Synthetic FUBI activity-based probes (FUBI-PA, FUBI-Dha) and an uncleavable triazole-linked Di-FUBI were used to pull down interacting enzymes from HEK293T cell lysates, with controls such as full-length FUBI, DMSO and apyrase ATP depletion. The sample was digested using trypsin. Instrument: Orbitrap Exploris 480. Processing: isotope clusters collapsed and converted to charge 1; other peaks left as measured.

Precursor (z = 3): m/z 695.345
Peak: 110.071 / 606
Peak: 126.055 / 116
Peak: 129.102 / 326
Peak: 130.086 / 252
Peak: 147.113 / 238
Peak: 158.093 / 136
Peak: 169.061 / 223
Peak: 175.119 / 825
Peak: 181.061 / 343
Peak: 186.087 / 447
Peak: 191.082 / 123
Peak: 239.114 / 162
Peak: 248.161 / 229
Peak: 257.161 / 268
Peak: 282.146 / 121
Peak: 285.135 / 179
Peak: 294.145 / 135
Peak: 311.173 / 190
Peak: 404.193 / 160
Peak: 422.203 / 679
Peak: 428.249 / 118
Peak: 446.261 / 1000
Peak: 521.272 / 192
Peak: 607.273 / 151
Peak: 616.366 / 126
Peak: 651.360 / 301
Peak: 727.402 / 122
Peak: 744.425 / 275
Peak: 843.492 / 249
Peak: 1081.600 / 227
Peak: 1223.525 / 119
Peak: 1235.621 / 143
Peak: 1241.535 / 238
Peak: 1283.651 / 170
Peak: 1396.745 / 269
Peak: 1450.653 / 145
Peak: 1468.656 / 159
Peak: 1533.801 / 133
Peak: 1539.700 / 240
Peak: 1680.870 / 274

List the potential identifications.
1) GQW(diox)FHISDTHVQAVPTTK	high, 85%

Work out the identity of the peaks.
110.07 imm H; 129.10 y1-H2O; 130.09 y1-NH3; 147.11 y1; 158.09 a2; 169.06 b2-NH3; 186.09 b2; 239.11 internal-TH; 248.16 y2; 285.14 internal-FH; 428.25 y4-H2O; 446.26 y4; 616.37 y6; 727.40 y7-NH3; 744.43 y7; 843.49 y8; 1081.60 y10; 1223.53 b10-H2O; 1241.54 b10; 1283.65 y12; 1396.75 y13; 1450.65 b12-H2O; 1468.66 b12; 1533.80 y14; 1539.70 b13; 1680.87 y15

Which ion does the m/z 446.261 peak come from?
Peak at m/z 446.261, assigned y4: the last 4 residues (PTTK), charge 1+.